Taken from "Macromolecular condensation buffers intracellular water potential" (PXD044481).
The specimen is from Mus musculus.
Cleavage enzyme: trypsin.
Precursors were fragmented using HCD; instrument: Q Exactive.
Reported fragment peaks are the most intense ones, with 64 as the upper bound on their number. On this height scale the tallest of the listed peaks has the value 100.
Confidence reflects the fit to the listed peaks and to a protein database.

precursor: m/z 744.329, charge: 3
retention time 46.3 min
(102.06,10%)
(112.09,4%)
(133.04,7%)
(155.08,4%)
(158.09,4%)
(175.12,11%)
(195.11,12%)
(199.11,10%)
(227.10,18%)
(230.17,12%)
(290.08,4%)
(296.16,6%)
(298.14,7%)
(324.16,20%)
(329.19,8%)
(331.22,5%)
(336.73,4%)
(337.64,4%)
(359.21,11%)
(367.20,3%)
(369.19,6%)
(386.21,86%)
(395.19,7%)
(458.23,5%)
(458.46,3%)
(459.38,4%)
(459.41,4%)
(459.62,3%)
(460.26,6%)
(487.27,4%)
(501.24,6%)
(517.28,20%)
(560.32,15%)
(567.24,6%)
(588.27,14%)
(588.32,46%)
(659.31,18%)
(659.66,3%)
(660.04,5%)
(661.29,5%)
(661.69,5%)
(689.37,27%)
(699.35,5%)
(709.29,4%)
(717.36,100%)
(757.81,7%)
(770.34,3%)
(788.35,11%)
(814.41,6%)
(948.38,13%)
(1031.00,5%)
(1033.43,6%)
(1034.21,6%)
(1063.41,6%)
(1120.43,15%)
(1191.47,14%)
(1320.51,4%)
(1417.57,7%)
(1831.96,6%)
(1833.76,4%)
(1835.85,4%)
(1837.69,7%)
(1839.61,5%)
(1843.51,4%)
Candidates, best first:
* [+229.1629]-ETGAEPPEAGDC[+57.0215]EASDGPGR: 99%
Modifications: a TMT 6/10/11-plex tag on the N-terminus and carbamidomethylation on C12
Formula: C86[13C]4H140N25[15N]O38S
Monoisotopic mass: 2229.9647 Da
Cleavages seen: 18 of 19
Residues the ladder does not order: P18-G19
Fragment annotation:
(102.06,10%) imm(E)
(112.09,4%) imm(R-NH3)
(133.04,7%) imm(C(cam))
(155.08,4%) internal-GP
(158.09,4%) y1-NH3
(175.12,11%) y1
(195.11,12%) internal-PP
(199.11,10%) internal-EP-CO
(227.10,18%) internal-EP
(230.17,12%) whole tag
(290.08,4%) internal-C[+57.0215]E
(296.16,6%) ?
(298.14,7%) internal-AEP
(324.16,20%) internal-EPP
(329.19,8%) y3
(331.22,5%) a1
(336.73,4%) ?
(337.64,4%) ?
(359.21,11%) b1
(367.20,3%) ?
(369.19,6%) y4-NH3
(386.21,86%) y4
(395.19,7%) internal-AEPP
(458.23,5%) ?
(458.46,3%) ?
(459.38,4%) ?
(459.41,4%) ?
(459.62,3%) ?
(460.26,6%) b2
(487.27,4%) ?
(501.24,6%) y5
(517.28,20%) b3
(560.32,15%) a4
(567.24,6%) internal-PPEAGD
(588.27,14%) y6
(588.32,46%) b4
(659.31,18%) y7
(659.66,3%) ?
(660.04,5%) ?
(661.29,5%) ?
(661.69,5%) ?
(689.37,27%) a5
(699.35,5%) b5-H2O
(709.29,4%) y14++
(717.36,100%) b5
(757.81,7%) y15++
(770.34,3%) y8-H2O
(788.35,11%) y8
(814.41,6%) b6
(948.38,13%) y9
(1031.00,5%) ?
(1033.43,6%) ?
(1034.21,6%) ?
(1063.41,6%) y10
(1120.43,15%) y11
(1191.47,14%) y12
(1320.51,4%) y13
(1417.57,7%) y14
(1831.96,6%) ?
(1833.76,4%) ?
(1835.85,4%) ?
(1837.69,7%) ?
(1839.61,5%) ?
(1843.51,4%) ?